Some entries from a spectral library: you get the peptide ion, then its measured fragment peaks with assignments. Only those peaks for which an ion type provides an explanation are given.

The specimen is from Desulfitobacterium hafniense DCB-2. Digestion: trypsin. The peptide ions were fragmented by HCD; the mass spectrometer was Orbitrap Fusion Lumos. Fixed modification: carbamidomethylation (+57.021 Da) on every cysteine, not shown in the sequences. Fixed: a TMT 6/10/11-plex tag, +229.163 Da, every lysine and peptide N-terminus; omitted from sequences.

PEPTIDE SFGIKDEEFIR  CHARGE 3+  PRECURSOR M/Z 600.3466
1. [120.082, 347] <imm(F)>
2. [158.094, 134] <y1-NH3>
3. [175.120, 879] <y1>
4. [230.172, 633] <cleaved tag>
5. [271.179, 149] <y2-NH3>
6. [317.205, 193] <b1>
7. [435.275, 316] <y3>
8. [496.325, 132] <b5(2+)>
9. [521.297, 274] <b3>
10. [553.839, 500] <b6(2+)>
11. [564.319, 222] <y4>
12. [594.677, 120] <p-NH3(3+)>
13. [618.361, 263] <b7(2+)>
14. [618.862, 303] <b7(2+) M+1>
15. [634.382, 129] <b4>
16. [668.383, 127] <y9(2+)>
17. [682.883, 791] <b8(2+)>
18. [683.384, 999] <b8(2+) M+1>
19. [693.362, 626] <y5>
20. [756.417, 328] <b9(2+)>
21. [808.390, 140] <y6>
Estimated probability: 99%

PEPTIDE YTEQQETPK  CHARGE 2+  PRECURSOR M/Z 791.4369
1. [230.172, 904] <cleaved tag>
2. [365.242, 185] <a1>
3. [376.279, 196] <y1>
4. [393.236, 301] <b1>
5. [466.290, 57] <a2>
6. [473.332, 999] <y2>
7. [494.285, 178] <b2>
8. [574.380, 185] <y3>
9. [595.333, 135] <a3>
10. [623.328, 309] <b3>
11. [703.424, 115] <y4>
12. [723.393, 104] <a4>
13. [751.388, 258] <b4>
14. [782.923, 57] <p-NH3(2+)>
15. [814.457, 50] <y5-NH3>
16. [831.483, 96] <y5>
17. [851.452, 103] <a5>
18. [879.447, 300] <b5>
19. [942.516, 50] <y6-NH3>
20. [959.543, 76] <y6>
21. [980.495, 125] <a6>
22. [1008.490, 444] <b6>
23. [1081.543, 118] <a7>
24. [1088.587, 60] <y7>
25. [1091.529, 65] <b7-H2O>
26. [1109.539, 302] <b7>
27. [1189.633, 115] <y8>
Estimated probability: 99%

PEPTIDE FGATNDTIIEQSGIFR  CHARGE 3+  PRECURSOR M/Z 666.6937
1. [102.056, 285] <imm(E)>
2. [120.082, 428] <imm(F)>
3. [175.120, 423] <y1>
4. [230.172, 999] <cleaved tag>
5. [505.301, 497] <b3>
6. [579.331, 392] <y5>
7. [707.388, 316] <y6>
8. [835.421, 762] <b6>
9. [836.429, 841] <y7>
10. [918.459, 368] <b7-H2O>
11. [936.469, 527] <b7>
12. [949.516, 611] <y8>
Estimated probability: 99%